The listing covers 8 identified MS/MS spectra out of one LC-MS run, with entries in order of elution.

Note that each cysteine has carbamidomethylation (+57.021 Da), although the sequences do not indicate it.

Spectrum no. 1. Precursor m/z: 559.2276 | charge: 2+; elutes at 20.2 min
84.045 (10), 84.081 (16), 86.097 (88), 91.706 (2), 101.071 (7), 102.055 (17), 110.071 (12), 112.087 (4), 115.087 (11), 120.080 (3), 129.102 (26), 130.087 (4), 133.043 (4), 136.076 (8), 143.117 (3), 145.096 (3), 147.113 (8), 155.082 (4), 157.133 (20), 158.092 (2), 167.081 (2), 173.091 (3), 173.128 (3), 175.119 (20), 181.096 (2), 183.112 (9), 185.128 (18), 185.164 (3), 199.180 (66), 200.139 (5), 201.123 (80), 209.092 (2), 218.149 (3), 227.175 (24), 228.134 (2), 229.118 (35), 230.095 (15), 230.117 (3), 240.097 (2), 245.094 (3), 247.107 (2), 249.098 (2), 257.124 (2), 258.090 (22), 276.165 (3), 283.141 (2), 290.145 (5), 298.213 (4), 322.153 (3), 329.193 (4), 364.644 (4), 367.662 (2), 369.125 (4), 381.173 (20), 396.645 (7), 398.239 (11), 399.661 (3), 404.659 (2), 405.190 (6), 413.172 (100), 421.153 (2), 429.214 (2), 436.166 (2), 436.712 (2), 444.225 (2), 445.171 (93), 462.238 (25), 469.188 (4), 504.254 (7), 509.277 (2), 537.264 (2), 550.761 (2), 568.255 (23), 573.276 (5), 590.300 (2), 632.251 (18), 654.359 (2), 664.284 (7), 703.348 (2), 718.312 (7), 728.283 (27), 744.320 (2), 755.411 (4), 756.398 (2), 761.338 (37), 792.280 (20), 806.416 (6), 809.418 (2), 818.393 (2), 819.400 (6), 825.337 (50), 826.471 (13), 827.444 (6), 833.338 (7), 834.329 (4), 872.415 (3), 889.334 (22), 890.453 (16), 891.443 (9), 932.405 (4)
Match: VEPCYM(ox)M(ox)R - almost certain
Labelled peaks:
imm(E-H2O): 84.045
imm(E): 102.055
imm(R-NH3): 112.087
imm(C(cam)): 133.043
imm(Y): 136.076
y1-NH3: 158.092
y1: 175.119
a2: 201.123
b2: 229.118
y2: 322.153
y5-CH4SO++: 364.644
y5++: 396.645
y3-CH4SO: 405.190
y6-CH4SO++: 413.172
int PCY: 421.153
y6++: 445.171
y3: 469.188
y4-CH4SO: 568.255
y4: 632.251
y5-CH4SO: 728.283
y5: 792.280
y6-CH4SO: 825.337
y6: 889.334

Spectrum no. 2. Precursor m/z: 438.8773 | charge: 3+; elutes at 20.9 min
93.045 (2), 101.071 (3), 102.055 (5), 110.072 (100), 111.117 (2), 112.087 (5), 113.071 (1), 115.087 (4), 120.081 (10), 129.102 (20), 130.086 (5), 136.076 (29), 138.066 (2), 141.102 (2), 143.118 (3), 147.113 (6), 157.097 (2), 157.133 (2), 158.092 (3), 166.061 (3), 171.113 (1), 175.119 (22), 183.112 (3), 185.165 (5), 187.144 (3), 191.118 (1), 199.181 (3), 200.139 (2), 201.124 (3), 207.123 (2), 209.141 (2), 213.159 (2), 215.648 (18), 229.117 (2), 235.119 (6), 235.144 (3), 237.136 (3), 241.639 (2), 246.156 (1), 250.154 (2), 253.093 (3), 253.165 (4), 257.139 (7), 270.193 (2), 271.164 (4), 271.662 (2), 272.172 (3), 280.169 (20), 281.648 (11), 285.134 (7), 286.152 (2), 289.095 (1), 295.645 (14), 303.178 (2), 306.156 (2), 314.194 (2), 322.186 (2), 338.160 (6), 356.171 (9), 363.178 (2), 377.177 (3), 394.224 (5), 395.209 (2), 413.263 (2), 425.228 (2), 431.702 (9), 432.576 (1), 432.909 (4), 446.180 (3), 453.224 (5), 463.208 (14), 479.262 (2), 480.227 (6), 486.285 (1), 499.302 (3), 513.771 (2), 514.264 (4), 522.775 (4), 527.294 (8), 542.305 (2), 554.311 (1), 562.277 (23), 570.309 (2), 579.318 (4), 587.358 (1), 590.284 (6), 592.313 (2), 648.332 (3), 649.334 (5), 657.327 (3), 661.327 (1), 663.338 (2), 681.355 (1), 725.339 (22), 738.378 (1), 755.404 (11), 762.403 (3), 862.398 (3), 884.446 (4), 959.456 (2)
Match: HFAPHYVCQR - almost certain
Labelled peaks:
imm(Q): 101.071
imm(H): 110.072
imm(R-NH3): 112.087
imm(F): 120.081
imm(Y): 136.076
y1-NH3: 158.092
y1: 175.119
int PH-CO: 207.123
int PH: 235.119
a2: 257.139
b2: 285.134
y2-NH3: 286.152
int CQ: 289.095
b5++: 295.645
y2: 303.178
int APH: 306.156
b3-H2O: 338.160
b3: 356.171
b6++: 377.177
a4: 425.228
y6++: 431.702
y3-NH3: 446.180
b4: 453.224
y3: 463.208
y7++: 480.227
y4: 562.277
b5: 590.284
y5: 725.339
y6: 862.398
y7: 959.456

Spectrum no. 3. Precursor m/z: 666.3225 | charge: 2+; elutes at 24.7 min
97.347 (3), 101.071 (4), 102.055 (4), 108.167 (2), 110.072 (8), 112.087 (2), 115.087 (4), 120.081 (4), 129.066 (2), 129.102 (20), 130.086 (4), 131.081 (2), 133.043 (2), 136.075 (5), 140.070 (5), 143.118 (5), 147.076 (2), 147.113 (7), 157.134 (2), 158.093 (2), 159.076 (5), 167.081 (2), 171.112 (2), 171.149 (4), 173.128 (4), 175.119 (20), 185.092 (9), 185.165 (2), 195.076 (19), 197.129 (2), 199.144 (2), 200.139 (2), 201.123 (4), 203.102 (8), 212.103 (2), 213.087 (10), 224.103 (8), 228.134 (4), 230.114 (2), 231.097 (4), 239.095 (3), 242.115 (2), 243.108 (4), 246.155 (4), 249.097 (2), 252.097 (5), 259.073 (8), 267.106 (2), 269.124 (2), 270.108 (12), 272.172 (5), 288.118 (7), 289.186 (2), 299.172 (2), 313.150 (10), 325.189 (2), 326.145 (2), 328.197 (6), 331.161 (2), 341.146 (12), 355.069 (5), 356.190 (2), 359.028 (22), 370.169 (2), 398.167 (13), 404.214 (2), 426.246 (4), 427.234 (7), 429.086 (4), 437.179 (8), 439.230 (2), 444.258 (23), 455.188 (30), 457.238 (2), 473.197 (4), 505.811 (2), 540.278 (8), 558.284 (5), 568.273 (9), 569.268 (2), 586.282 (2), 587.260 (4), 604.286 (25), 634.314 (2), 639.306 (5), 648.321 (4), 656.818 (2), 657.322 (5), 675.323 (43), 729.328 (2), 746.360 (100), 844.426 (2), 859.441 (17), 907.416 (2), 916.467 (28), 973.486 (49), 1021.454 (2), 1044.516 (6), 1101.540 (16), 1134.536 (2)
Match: ETGAGGIAACPTAR - almost certain
Labelled peaks:
int GA-CO: 101.071
a1: 102.055
imm(R-NH3): 112.087
int GA: 129.066
int TG-CO: 131.081
imm(C(cam)): 133.043
int GI-CO: 143.118
y1-NH3: 158.093
int TG: 159.076
int GI: 171.112
y1: 175.119
a2: 203.102
int TGA-H2O: 212.103
b2-H2O: 213.087
int GGI: 228.134
int TGA: 230.114
b2: 231.097
int GAGG: 243.108
y2: 246.155
b3-H2O: 270.108
b3: 288.118
int AGGI: 299.172
b4-H2O: 341.146
b5-H2O: 398.167
y4-H2O: 426.246
y4-NH3: 427.234
y4: 444.258
b6-H2O: 455.188
b6: 473.197
a7: 558.284
b7-H2O: 568.273
b7: 586.282
y5-NH3: 587.260
y5: 604.286
b8-H2O: 639.306
b8: 657.322
y6: 675.323
y7-NH3: 729.328
y7: 746.360
y8: 859.441
y9: 916.467
y10: 973.486
y11: 1044.516
y12: 1101.540

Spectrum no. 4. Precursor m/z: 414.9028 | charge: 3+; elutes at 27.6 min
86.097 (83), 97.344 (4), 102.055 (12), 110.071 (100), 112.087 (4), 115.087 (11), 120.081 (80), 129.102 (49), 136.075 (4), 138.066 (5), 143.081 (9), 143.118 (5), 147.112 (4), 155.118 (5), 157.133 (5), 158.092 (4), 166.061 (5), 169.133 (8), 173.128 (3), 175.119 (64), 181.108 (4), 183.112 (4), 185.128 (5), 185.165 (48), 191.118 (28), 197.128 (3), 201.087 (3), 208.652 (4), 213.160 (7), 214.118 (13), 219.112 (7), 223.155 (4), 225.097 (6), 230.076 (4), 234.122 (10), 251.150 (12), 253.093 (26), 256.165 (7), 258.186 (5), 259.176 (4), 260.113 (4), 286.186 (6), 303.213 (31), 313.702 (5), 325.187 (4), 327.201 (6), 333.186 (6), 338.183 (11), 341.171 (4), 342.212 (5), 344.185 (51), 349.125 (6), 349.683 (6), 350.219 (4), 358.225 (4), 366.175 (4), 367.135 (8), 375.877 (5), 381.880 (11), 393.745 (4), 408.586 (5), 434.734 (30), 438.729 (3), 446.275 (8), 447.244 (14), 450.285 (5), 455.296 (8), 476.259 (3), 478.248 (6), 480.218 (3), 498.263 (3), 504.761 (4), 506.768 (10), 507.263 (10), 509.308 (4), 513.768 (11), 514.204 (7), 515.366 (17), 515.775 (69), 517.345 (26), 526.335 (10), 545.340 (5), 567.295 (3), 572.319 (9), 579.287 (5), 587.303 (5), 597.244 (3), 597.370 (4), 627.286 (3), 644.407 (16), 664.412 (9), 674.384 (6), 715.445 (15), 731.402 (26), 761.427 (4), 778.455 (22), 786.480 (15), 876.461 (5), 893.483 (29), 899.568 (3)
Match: VLHDNFTIKR - almost certain
Labelled peaks:
imm(L/I): 86.097
imm(H): 110.071
imm(R-NH3): 112.087
imm(F): 120.081
y1-NH3: 158.092
y1: 175.119
a2: 185.165
y3++: 208.652
b2: 213.160
int LH-CO: 223.155
int HD-CO: 225.097
int DN: 230.076
int LH: 251.150
int HD: 253.093
y4++: 259.176
y2-NH3: 286.186
y2: 303.213
y8+++: 344.185
b3: 350.219
int LHD: 366.175
int HDN: 367.135
y9+++: 381.880
y7-NH3++: 438.729
y7++: 447.244
int LHDN: 480.218
y8-H2O++: 506.768
y8-NH3++: 507.263
int HDNF: 514.204
y8++: 515.775
y4: 517.345
y9++: 572.319
b5: 579.287
y5: 664.412
y6-NH3: 761.427
y6: 778.455
y7-NH3: 876.461
y7: 893.483
Probable co-eluting peptide: AFASHGEVLSAR [z=3] - b2 219.112, y3 333.186, y5 545.340, y6 674.384, y7 731.402

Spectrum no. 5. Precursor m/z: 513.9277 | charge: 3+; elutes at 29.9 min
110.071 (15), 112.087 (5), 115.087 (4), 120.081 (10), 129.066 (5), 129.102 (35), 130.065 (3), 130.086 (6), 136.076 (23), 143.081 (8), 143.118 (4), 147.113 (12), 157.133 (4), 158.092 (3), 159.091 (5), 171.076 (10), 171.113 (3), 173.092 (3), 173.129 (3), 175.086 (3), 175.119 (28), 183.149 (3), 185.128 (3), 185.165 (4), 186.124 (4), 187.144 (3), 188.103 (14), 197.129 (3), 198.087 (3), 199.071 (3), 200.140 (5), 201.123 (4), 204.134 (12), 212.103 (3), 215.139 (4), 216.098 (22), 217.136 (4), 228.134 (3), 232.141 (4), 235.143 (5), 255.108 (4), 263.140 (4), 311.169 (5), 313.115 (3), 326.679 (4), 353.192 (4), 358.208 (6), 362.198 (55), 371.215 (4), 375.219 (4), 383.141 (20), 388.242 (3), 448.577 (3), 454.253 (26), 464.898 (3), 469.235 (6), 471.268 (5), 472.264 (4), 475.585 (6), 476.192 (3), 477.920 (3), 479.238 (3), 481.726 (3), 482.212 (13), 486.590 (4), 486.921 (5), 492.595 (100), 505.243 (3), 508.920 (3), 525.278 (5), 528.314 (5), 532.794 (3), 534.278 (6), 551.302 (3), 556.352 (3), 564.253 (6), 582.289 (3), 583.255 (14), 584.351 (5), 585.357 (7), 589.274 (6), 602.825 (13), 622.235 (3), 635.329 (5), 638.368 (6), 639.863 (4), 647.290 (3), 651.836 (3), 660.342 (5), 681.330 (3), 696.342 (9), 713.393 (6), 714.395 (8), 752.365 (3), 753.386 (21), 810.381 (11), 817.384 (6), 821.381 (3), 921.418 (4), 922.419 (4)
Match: DRGM(ox)LIDATYGRR - almost certain
Labelled peaks:
imm(R-NH3): 112.087
imm(Y): 136.076
y1-NH3: 158.092
y1: 175.119
b2-NH3: 255.108
y5++: 326.679
y6-H2O++: 353.192
y6++: 362.198
y3-NH3: 371.215
y3: 388.242
y12+++: 475.585
b4: 476.192
precursor-CH4SO+++: 492.595
b5-CH4SO: 525.278
y9++: 532.794
y4-NH3: 534.278
y4: 551.302
b5: 589.274
y5-NH3: 635.329
b7-CH4SO: 753.386
b7: 817.384
y7-NH3: 821.381

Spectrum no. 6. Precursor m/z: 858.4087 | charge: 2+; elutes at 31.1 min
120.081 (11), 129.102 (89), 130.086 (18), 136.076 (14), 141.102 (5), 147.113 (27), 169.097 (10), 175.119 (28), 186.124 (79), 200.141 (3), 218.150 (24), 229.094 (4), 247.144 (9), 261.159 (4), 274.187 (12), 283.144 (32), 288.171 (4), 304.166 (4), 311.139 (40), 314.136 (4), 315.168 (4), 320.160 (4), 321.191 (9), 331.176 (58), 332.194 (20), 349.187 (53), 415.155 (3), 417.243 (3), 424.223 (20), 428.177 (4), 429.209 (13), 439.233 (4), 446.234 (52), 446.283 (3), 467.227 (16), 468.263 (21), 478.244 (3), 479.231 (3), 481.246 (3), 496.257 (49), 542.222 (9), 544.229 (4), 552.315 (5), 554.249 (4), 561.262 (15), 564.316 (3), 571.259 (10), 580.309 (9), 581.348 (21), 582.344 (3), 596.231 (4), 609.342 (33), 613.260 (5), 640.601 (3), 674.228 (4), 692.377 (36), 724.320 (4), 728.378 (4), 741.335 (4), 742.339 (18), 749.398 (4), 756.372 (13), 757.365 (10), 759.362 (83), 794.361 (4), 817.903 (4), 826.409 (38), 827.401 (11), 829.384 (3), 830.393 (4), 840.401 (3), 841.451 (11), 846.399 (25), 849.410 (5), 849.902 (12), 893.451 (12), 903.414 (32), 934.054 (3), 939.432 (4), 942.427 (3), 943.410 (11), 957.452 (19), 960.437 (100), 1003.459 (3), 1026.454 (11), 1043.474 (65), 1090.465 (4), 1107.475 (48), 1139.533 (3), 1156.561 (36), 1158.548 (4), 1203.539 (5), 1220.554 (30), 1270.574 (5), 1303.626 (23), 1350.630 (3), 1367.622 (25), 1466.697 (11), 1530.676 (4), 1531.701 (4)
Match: GKYFLM(ox)GGSPTDNNAK - almost certain
Labelled peaks:
imm(F): 120.081
y1-H2O: 129.102
y1-NH3: 130.086
imm(Y): 136.076
y1: 147.113
b2-NH3: 169.097
b2: 186.124
y2-H2O: 200.141
y2: 218.150
int NN: 229.094
int FL: 261.159
int YF-CO: 283.144
int YF: 311.139
int PTD: 314.136
y3-NH3: 315.168
a3: 321.191
b3-H2O: 331.176
y3: 332.194
b3: 349.187
int DNNA: 415.155
int YFL: 424.223
int PTDN: 428.177
y4-NH3: 429.209
int KYF: 439.233
y4: 446.234
a4: 468.263
b4-H2O: 478.244
b9++: 479.231
b4: 496.257
int PTDNN: 542.222
y5-NH3: 544.229
int KYFL: 552.315
y5: 561.262
int YFLM(ox): 571.259
a5: 581.348
b5: 609.342
int PTDNNA: 613.260
b6-CH4SO: 692.377
a6: 728.378
y7-NH3: 742.339
b7-CH4SO: 749.398
b6: 756.372
y7: 759.362
precursor-CH4SO++: 826.409
y8: 846.399
precursor-H2O++: 849.410
precursor-NH3++: 849.902
b9-CH4SO: 893.451
y9: 903.414
b9-H2O: 939.432
y10-H2O: 942.427
y10-NH3: 943.410
b9: 957.452
y10: 960.437
y11-CH4SO: 1043.474
y11: 1107.475
y12-CH4SO: 1156.561
y12-NH3: 1203.539
y12: 1220.554
b12: 1270.574
y13-CH4SO: 1303.626
y13: 1367.622
y14-CH4SO: 1466.697
y14: 1530.676

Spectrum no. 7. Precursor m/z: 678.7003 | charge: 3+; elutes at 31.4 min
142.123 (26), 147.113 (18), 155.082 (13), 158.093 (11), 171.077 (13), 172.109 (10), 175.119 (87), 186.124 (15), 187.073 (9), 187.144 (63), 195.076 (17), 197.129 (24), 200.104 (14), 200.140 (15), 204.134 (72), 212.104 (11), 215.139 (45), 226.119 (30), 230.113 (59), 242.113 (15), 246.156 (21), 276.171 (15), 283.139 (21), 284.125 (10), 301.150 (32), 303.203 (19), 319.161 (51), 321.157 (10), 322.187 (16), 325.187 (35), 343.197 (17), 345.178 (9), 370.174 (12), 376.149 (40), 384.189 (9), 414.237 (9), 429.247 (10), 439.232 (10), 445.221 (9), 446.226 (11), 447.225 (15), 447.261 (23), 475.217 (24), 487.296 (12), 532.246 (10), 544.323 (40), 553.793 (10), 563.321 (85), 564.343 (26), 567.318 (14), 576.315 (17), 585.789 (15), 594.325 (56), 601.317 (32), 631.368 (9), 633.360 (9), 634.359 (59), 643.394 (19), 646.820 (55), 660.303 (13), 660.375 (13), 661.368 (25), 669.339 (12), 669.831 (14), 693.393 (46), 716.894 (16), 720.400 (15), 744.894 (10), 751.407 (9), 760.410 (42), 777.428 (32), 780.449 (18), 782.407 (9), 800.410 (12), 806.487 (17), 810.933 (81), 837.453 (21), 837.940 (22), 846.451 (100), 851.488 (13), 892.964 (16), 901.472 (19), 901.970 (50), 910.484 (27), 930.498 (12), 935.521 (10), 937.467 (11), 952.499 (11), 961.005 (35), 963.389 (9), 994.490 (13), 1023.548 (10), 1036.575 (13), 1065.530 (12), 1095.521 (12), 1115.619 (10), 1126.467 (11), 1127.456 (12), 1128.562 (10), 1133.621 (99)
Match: ITQATSGNKPTEIVFKDGK - almost certain
Labelled peaks:
y1: 147.113
int QA-CO: 172.109
y2-H2O: 186.124
a2: 187.144
b2-H2O: 197.129
int QA: 200.104
y2: 204.134
int TQ-H2O: 212.104
b2: 215.139
int TQ: 230.113
int FK: 276.171
y3-H2O: 301.150
y3: 319.161
b3-H2O: 325.187
b3: 343.197
b4: 414.237
y4-H2O: 429.247
y4: 447.261
y10++: 567.318
y5-H2O: 576.315
y5: 594.325
y11++: 631.368
y6: 693.393
y13++: 716.894
y14-H2O++: 751.407
y14++: 760.410
y15++: 810.933
y16-H2O++: 837.453
y16-NH3++: 837.940
y16++: 846.451
b9: 901.472
y17-NH3++: 901.970
y17++: 910.484
y8: 935.521
y18-NH3++: 952.499
y18++: 961.005
y9: 1036.575
y10-H2O: 1115.619
y10: 1133.621

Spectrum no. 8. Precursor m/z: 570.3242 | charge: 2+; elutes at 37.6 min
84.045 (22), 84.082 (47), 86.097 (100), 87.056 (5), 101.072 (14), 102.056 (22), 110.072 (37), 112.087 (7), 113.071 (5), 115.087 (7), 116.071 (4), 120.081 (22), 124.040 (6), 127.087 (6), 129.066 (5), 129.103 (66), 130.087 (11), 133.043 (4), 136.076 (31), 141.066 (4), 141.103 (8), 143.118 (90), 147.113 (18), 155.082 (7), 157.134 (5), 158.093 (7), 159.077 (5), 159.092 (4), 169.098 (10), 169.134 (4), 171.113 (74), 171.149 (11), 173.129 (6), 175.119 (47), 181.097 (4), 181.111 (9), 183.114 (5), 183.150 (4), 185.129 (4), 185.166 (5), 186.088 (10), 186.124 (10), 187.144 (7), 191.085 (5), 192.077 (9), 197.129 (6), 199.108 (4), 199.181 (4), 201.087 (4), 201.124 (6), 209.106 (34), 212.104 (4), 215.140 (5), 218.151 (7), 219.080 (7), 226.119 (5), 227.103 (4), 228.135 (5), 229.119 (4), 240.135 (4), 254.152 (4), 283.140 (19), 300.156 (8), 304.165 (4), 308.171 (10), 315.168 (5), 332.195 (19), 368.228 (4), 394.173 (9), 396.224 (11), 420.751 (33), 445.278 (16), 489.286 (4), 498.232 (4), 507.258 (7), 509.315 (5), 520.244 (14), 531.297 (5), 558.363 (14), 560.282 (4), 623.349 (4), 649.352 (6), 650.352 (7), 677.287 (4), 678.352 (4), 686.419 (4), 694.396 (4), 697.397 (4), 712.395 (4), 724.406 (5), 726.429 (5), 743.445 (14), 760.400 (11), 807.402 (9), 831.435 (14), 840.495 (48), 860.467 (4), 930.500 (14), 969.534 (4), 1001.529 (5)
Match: AVEPGQLINAK - almost certain
Labelled peaks:
imm(E-H2O): 84.045
imm(K-NH3): 84.082
imm(L/I): 86.097
imm(N): 87.056
imm(Q): 101.072
imm(E): 102.056
y1-H2O: 129.103
y1-NH3: 130.087
a2: 143.118
y1: 147.113
b2: 171.113
y2-NH3: 201.124
y2: 218.151
int PGQ: 283.140
b3: 300.156
y3-NH3: 315.168
y3: 332.195
int PGQL: 396.224
y8++: 420.751
y4: 445.278
y5: 558.363
int PGQLIN: 623.349
b7-NH3: 678.352
y6: 686.419
y7: 743.445
y8: 840.495
y9: 969.534

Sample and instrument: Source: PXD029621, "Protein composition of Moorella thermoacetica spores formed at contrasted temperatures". Organism(s): Moorella thermoacetica ATCC 39073. Spores lysed by bead beating, proteins given a short SDS-PAGE migration and in-gel trypsin digestion; nanoLC C18 75-min gradient on a Q Exactive Plus, data-dependent HCD, label-free spectral counting. Recorded for this sample: strain: ATCC 39073; material: spores; treatment: sporulation at 55 °C; medium: meat liver agar; extract: total spore protein extract. Digestion protease: trypsin. The instrument in this experiment was Exactive Plus; ions were fragmented by HCD.